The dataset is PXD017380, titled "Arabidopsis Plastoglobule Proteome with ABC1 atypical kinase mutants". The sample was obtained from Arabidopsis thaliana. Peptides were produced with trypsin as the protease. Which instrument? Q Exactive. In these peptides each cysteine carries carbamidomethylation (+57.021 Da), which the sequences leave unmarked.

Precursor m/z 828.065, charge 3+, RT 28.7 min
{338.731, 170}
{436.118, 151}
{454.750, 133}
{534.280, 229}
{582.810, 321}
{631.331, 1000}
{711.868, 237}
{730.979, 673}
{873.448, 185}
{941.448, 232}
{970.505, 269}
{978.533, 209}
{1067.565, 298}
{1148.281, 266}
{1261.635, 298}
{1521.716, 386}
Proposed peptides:
1) AEATSAAPSSSSSSPPPPPSASGPTTR	weak
Neutral mass: 2481.173 Da
Assignments:
* 631.331 = y13 2+
* 582.810 = y12 2+
* 1067.565 = y11
* 970.505 = y10
* 534.280 = y11 2+
* 873.448 = y9